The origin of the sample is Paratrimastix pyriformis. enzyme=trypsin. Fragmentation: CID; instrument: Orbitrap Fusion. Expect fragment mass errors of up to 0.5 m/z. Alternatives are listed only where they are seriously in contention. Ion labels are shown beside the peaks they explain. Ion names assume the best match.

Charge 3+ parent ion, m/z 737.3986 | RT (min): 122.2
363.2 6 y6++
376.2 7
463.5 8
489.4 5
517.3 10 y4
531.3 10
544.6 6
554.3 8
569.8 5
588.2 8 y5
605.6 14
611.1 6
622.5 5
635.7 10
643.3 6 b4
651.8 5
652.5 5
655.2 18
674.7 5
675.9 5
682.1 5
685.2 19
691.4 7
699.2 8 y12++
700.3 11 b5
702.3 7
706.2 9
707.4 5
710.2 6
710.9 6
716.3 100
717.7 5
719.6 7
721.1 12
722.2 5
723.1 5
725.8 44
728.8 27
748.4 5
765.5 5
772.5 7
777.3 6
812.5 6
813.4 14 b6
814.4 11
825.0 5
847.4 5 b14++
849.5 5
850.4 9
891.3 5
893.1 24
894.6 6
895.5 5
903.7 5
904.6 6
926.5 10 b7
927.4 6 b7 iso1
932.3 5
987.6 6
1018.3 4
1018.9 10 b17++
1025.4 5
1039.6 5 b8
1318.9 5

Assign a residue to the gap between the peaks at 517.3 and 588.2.
Difference 70.9, in line with alanine (A) (residue mass 71.0).

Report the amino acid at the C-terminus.
Arginine, R.

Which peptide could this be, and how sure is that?
[TMT6plex]-LDANGILIM[Oxidation]EGIHAINDR, firm, 99%

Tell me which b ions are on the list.
b4, b5, b6, b7, b8, b14 and b17.

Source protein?
Uridine kinase (PAPYR_9417, A0ABQ8UFN3), residues 416 to 433.

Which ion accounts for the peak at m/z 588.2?
At m/z 588.2 the ion is y5, which denotes the last 5 residues (AINDR), charge 1+.

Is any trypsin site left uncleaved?
No.